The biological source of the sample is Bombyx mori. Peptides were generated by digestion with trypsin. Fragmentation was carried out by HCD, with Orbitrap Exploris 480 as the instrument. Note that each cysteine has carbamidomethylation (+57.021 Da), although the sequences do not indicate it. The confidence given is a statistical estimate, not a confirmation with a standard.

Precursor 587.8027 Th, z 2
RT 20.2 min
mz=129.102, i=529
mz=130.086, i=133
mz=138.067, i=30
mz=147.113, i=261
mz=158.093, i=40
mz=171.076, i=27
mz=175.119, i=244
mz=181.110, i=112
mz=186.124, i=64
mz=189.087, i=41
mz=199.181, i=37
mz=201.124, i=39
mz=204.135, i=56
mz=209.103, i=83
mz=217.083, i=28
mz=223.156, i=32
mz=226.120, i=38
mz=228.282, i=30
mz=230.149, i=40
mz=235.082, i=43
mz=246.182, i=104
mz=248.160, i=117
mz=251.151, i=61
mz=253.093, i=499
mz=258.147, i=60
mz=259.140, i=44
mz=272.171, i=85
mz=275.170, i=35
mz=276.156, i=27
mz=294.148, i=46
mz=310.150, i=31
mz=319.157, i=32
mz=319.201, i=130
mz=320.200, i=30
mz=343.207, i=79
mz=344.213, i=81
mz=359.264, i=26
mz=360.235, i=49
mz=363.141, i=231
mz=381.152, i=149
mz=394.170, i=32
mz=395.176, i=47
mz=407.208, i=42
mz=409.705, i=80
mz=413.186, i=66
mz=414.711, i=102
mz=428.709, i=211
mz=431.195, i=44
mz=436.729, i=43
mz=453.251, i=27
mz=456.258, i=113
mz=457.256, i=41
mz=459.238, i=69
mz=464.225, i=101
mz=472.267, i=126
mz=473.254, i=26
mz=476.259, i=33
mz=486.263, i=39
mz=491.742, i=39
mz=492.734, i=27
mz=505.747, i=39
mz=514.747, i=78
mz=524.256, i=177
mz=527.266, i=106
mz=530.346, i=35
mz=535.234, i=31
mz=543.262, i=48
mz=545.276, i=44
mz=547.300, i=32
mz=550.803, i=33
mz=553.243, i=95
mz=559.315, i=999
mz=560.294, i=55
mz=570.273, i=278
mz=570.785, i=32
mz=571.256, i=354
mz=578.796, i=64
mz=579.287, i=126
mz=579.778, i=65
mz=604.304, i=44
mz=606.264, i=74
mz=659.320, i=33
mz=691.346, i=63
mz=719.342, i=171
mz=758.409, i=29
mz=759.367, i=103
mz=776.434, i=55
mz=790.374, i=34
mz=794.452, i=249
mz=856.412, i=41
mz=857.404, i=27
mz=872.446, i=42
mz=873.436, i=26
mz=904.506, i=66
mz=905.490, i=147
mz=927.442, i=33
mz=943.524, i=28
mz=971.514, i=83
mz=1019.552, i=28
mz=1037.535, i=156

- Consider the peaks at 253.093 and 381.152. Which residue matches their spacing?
  The gap equals 128.059 and corresponds to glutamine (Q), which has a residue mass of 128.059.

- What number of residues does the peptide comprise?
  10 residues in total.

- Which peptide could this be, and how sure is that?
  - HDQPQLHATK (almost certain, 99%)

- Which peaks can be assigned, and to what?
  y1: 147.113
y2: 248.160
y3: 319.201
y4: 456.258
y7: 794.452
y9: 1037.535
b2: 253.093
b3: 381.152
b5: 606.264
b6: 719.342
b7: 856.412
b7^2: 428.709
b8: 927.442
b8^2: 464.225
b9^2: 514.747
y1-H2O: 129.102
y1-NH3: 130.086
y2-H2O: 230.149
y7-H2O: 776.434
y8-H2O: 904.506
y8-NH3: 905.490
y8-NH3^2: 453.251
b2-H2O: 235.082
b3-H2O: 363.141
b9-H2O^2: 505.747
p-H2O^2: 578.796
p-NH3^2: 579.287
HAT internal: 310.150
PQLH internal: 476.259
PQLHA internal: 547.300

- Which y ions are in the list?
  y1, y2, y3, y4, y7 and y9.

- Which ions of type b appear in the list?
  b2, b3, b5, b6, b7, b8 and b9.